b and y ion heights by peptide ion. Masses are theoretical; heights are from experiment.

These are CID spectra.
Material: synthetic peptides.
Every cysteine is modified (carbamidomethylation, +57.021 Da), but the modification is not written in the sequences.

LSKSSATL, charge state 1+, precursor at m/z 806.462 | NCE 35
329.218	130	b3
416.250	140	b4
478.251	20	y5
503.282	130	b5
574.320	999	b6
606.346	430	y6
675.367	899	b7
693.378	170	y7

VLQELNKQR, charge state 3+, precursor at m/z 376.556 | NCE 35
213.160	110	b2
329.703	20	y5++
394.225	40	y6++
458.254	999	y7++
514.796	200	y8++

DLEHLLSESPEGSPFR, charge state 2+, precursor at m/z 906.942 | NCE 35
419.240	100	y3
495.220	210	b4
503.235	20	y9++
506.272	40	y4
512.751	10	b9++
546.751	10	y10++
561.277	10	b10++
563.294	160	y5
608.304	500	b5
692.336	30	y6
697.825	20	b13++
721.388	480	b6
728.365	220	y13++
746.352	10	b14++
789.389	390	y7
792.886	80	y14++
808.420	130	b7
819.886	30	b15++
849.428	230	y15++
876.421	549	y8
937.463	140	b8
1005.464	270	y9
1024.495	180	b9
1092.496	999	y10
1121.547	10	b10
1205.580	799	y11
1250.590	80	b11
1307.611	30	b12
1318.664	260	y12
1394.643	60	b13
1455.723	40	y13
1638.765	40	b15

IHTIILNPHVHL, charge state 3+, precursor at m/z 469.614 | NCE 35
251.150	856	b2
253.148	95	y4++
269.161	95	y2
301.674	618	y5++
346.229	24	b6++
352.198	119	b3
358.696	143	y6++
368.229	167	y3
403.250	119	b7++
415.238	167	y7++
451.777	380	b8++
505.288	119	y4
520.306	48	b9++
528.322	309	y9++
569.840	428	b10++
578.366	904	b5
602.341	785	y5
638.370	999	b11++
647.375	333	y11++
691.450	95	b6
716.384	238	y6
805.493	71	b7
829.468	167	y7
942.552	119	y8

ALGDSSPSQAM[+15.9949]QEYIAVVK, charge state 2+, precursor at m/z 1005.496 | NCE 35
345.250	70	y3
357.177	40	b4
416.287	210	y4
444.209	30	b5
529.371	80	y5
531.241	160	b6
548.789	10	y9++
648.337	20	y11++
691.853	20	y12++
692.434	140	y6
715.326	40	b8
740.379	999	y13++
783.895	260	y14++
821.477	110	y7
827.411	180	y15++
843.384	120	b9
884.925	60	y16++
913.435	350	y17++
914.421	170	b10
949.535	170	y8
969.977	60	y18++
1061.457	40	b11
1096.571	280	y9
1167.608	450	y10
1189.515	30	b12
1295.666	130	y11
1318.558	80	b13
1382.698	80	y12
1479.751	999	y13
1481.621	360	b14
1566.783	120	y14
1594.705	110	b15
1653.815	40	y15
1665.742	70	b16
1764.811	100	b17
1863.879	30	b18

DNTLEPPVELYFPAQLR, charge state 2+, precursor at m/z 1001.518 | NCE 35
331.125	14	b3
444.209	28	b4
573.251	166	b5
584.352	347	y5
715.396	999	y12++
731.420	264	y6
779.917	14	y13++
866.425	83	b8
886.983	28	y15++
894.483	139	y7
1007.567	83	y8
1108.552	69	b10
1136.610	125	y9
1271.615	125	b11
1332.731	28	y11
1418.684	180	b12
1429.784	860	y12
1558.826	69	y13

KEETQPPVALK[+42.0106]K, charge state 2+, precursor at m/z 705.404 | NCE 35
258.145	20	b2
317.218	70	y2
387.187	40	b3
430.302	40	y3
488.235	30	b4
501.340	90	y4
600.408	20	y5
616.294	180	b5
632.351	30	b11++
641.356	20	y11++
697.461	90	y6
794.513	999	y7
909.468	80	b8
922.572	30	y8
980.505	60	b9
1023.620	120	y9
1093.589	90	b10
1152.662	90	y10
1263.694	100	b11
1281.705	100	y11

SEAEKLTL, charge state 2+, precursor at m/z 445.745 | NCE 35
132.102	30	y1
217.082	420	b2
233.150	70	y2
288.119	60	b3
337.708	20	y6++
346.234	30	y3
380.198	50	b7++
402.229	10	y7++
417.162	70	b4
474.329	70	y4
545.257	30	b5
603.371	150	y5
658.341	90	b6
674.408	999	y6
759.388	220	b7

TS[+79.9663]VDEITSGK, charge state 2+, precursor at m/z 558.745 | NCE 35
204.134	80	y2
253.153	20	y5++
269.053	170	b2
291.166	310	y3
317.674	50	y6++
368.122	50	b3
375.187	30	y7++
392.214	839	y4
424.722	130	y8++
483.149	210	b4
505.298	669	y5
508.221	130	y9++
612.191	160	b5
634.341	390	y6
725.275	70	b6
749.368	999	y7
826.323	70	b7
848.436	490	y8
913.355	10	b8
970.377	30	b9
1015.434	40	y9

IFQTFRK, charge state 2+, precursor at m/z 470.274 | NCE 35
147.113	20	y1
261.160	200	b2
276.169	60	y4++
303.214	40	y2
340.198	170	y5++
389.218	70	b3
397.221	10	b6++
413.732	779	y6++
450.282	140	y3
490.266	20	b4
551.330	559	y4
679.389	999	y5
793.436	100	b6
826.457	120	y6